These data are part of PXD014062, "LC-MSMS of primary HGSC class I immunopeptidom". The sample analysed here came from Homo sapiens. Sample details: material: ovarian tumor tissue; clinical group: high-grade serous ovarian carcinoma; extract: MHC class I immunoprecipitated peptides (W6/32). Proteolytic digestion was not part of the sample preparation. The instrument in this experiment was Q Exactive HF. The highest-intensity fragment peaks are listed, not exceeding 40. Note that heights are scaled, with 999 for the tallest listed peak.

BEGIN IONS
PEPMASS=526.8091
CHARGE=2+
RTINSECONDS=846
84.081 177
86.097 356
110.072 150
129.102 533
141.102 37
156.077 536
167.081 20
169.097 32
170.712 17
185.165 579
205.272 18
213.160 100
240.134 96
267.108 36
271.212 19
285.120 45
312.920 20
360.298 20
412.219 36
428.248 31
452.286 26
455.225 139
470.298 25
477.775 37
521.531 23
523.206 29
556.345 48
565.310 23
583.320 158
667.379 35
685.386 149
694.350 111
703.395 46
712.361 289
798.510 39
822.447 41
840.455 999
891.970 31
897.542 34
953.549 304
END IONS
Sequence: VIKEKGLEH (prob. 99%)
Mods: none | Elemental formula: C47H81N13O14 | Precursor mass error: +1.0 ppm | Cleavages seen: 7 of 8 | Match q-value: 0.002 | Protein: Transcription and mRNA export factor ENY2 (ENY2, Q9NPA8) | Observed mass: 1051.604 Da | Residues whose order the peaks leave open: G6-L7
Interpreted peaks: 156.077 = y1; 285.120 = y2; 455.225 = y4; 583.320 = y5; 712.361 = y6; 840.455 = y7; 953.549 = y8; 213.160 = b2; 470.298 = b4; 897.542 = b8; 267.108 = y2-H2O; 565.310 = y5-H2O; 694.350 = y6-H2O; 822.447 = y7-H2O; 412.219 = y7-NH3++; 452.286 = b4-H2O; 185.165 = a2; 428.248 = int. EKGL; 84.081 = imm K-NH3; 86.097 = imm L/I; 110.072 = imm H